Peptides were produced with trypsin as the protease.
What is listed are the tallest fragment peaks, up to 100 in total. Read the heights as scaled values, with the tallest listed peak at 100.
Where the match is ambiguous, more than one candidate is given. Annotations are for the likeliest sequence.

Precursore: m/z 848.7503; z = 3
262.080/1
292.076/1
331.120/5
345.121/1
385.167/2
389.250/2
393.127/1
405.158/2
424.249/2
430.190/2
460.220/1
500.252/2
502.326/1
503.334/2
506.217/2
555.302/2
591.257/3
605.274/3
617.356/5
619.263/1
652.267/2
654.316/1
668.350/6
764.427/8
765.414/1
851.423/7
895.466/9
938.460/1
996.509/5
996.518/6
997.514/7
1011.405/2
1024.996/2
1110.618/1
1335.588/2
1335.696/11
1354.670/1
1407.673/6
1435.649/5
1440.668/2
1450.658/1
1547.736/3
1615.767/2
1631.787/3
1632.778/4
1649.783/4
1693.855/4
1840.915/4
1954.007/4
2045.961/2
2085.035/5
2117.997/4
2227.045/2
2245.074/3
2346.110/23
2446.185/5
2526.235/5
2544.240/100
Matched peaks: 389.250: y3+, 502.326: y4+, 617.356: y5+, 764.427: y6+, 895.466: y7+, 996.518: y8+, 555.302: y9++, 1335.696: y11+, 668.350: y11++, 1693.855: y14+, 1840.915: y15+, 1954.007: y16+, 2085.035: y17+, 2245.074: y18+, 2346.110: y19+, 460.220: b4+, 591.257: b5+, 851.423: b7+, 605.274: b10++, 1435.649: b12+, 1649.783: b14+, 1547.736: y13-H2O+, 2227.045: y18-H2O+, 1631.787: b14-H2O+, 1632.778: b14-NH3+, 2544.240: p+, 292.076: int C(+57.02)M, 393.127: int TC(+57.02)M, 405.158: int C(+57.02)MI, 997.514: y8+ isotope
What it could be:
* VVTC(+57.02)MIFKDDPEITMFDLNKK	99%
Error: -7.2 ppm | Observed mass: 2543.229 Da